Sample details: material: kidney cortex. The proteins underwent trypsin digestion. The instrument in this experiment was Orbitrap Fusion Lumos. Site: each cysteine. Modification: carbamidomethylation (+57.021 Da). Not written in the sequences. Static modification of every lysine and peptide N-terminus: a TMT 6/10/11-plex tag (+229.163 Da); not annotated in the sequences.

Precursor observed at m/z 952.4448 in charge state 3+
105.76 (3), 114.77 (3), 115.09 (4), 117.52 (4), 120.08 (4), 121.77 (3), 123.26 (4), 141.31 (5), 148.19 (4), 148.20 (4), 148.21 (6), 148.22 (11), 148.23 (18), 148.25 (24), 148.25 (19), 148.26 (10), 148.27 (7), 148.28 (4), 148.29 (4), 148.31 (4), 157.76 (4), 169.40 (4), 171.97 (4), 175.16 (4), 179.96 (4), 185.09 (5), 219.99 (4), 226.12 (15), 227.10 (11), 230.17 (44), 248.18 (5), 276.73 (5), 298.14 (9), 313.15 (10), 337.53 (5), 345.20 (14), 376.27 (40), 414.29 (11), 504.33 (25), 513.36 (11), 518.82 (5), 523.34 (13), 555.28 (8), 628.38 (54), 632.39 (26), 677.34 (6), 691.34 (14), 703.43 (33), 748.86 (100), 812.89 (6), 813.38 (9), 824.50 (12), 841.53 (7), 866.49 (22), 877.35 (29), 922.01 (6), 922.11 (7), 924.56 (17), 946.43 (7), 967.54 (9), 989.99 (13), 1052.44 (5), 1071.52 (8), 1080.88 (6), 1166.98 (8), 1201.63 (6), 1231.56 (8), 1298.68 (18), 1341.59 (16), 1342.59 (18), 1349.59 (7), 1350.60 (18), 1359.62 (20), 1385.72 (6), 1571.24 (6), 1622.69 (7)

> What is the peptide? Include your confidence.
- DQECDKFN[Deamidated]QCGTCTEFK 99%

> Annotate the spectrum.
376.27,y(1)+
523.34,y(2)+
1071.52,y(7)+
1231.56,y(8)+
1359.62,y(9)+
989.99,y(12)++
345.20,b(1)+
877.35,b(5)+
691.34,b(7)++
748.86,b(8)++
812.89,b(9)++
1166.98,b(15)++
1342.59,y(9)-NH3+
946.43,prec-H2O+++
120.08,immonium F
230.17,cleaved tag

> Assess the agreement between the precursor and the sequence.
A theoretical m/z of 952.4466 puts the error at -1.9 ppm.

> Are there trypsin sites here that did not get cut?
1 in total, after K6.

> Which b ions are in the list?
b1, b5, b7, b8, b9 and b15.